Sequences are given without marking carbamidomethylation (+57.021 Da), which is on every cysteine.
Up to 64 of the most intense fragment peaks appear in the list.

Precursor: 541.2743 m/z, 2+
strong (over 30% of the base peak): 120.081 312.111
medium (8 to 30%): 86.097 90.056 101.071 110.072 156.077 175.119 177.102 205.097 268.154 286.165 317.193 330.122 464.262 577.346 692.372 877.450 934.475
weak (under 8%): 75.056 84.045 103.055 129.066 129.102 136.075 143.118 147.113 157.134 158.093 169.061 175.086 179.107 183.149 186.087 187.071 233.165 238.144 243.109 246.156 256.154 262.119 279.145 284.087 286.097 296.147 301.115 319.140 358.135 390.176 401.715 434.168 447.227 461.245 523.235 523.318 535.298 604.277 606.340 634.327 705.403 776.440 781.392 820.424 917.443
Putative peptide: FGGQDIFAAR [99%]
Modifications: none
Calculated monoisotopic mass: 1080.5352 Da
Error: -1.1 ppm
Explained intensity: 63%
Bonds covered: 9 of 9
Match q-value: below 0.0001
Stretches of unproven order: none
Peaks accounted for:
175.12: y1
246.16: y2
317.19: y3
464.26: y4
577.35: y5
692.37: y6
820.42: y7
877.45: y8
934.48: y9
205.10: b2
262.12: b3
390.18: b4
158.09: y1-NH3
401.72: y7-H2O++
917.44: y9-NH3
177.10: a2
186.09: internal GQ
243.11: internal GGQ
301.12: internal GQD
358.14: internal GGQD
447.23: internal DIFA
84.05: immonium Q-NH3
86.10: immonium L/I
101.07: immonium Q
120.08: immonium F

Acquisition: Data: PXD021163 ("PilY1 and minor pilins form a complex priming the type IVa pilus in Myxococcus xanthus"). Sampled organism(s): Myxococcus xanthus DK 1622. Sample conditions: strain: DK1622 derivative. Protease: trypsin. Note that the instrument was Q Exactive.